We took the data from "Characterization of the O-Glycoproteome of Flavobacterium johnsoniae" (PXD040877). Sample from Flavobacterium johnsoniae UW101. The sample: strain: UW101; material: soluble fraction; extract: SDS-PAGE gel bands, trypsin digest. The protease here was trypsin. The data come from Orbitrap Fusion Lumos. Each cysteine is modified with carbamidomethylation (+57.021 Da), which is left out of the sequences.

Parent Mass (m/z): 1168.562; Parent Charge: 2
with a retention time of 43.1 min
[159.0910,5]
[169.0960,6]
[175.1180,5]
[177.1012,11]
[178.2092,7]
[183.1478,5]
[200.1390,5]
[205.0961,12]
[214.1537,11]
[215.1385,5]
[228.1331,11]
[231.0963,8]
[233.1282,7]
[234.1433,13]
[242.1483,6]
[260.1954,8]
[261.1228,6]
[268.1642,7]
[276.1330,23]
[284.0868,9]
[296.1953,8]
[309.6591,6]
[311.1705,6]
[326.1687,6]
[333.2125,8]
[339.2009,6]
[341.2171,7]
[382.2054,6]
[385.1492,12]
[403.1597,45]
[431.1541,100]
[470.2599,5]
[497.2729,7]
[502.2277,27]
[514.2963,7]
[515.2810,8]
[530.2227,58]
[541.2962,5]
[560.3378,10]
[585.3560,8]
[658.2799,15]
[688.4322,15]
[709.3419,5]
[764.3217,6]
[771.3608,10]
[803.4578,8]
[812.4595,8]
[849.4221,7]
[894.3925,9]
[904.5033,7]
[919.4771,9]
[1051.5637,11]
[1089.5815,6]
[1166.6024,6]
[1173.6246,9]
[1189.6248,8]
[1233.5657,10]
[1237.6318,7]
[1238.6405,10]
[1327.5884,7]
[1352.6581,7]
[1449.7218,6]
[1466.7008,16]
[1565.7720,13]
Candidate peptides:
* EN[-17.0265]GFVQIVNDADFTDKNIVSK | leaning
Precursor neutral mass: 2335.109 Da
Peak labels: y2 +SK = 234.1433, y3 +V = 333.2125, y5 +NI = 560.3378, y6 +K = 688.4322, y7 +D = 803.4578, y8 +T = 904.5033, y9 +F = 1051.5637, y10 +D = 1166.6024, y11 +A = 1237.6318, y12 +D = 1352.6581, y13 +N = 1466.7008, y14 +V = 1565.7720, b3 +EN[-17.0265]G = 284.0868, b4 +F = 431.1541, b5 +V = 530.2227, b6 +Q = 658.2799, b7 +I = 771.3608, a4 = 403.1597, a5 = 502.2277, internal GF-CO = 177.1012, internal VQ-CO = 200.1390, internal GF = 205.0961, internal QI-CO = 214.1537, internal VQ = 228.1331, internal QI = 242.1483, internal VQI = 341.2171, y11 isotope = 1238.6405